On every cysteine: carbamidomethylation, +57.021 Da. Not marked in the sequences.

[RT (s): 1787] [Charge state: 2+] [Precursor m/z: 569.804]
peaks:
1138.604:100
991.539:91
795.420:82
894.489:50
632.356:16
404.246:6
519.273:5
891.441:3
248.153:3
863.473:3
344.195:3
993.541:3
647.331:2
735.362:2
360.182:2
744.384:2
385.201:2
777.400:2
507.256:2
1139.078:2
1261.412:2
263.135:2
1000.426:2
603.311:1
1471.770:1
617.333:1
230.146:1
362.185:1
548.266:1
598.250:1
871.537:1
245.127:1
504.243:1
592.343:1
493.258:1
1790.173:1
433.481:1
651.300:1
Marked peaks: prec (1138.604); y9 (991.539); y7 (795.420); y8 (894.489); y6 (632.356); y4 (404.246); y5 (519.273); b3 (344.195); b6 (735.362); y7-H2O (777.400); b4 (507.256); internal VY (263.135); y2-H2O (230.146); b2 (245.127)
Proposed sequence: FPVYIDGVTK
Estimated confidence: 99%
Close rivals: none in contention
PTMs: none
Molecular formula: C55H83N11O15
Share of listed intensity explained: 90%
Backbone bonds with an ion: 6 of 9
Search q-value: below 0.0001
Source protein: RCC1-like domain-containing protein (PDIGIT_LOCUS13527, A0A9W4UQA8)
Taxon: Periconia digitata

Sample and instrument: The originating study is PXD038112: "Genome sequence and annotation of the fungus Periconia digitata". The sample was sourced from Periconia digitata. Sample details: strain: Y3 (CNCM I-4278); material: mycelium. The enzyme used for digestion was trypsin. What were the spectra measured on? timsTOF Pro.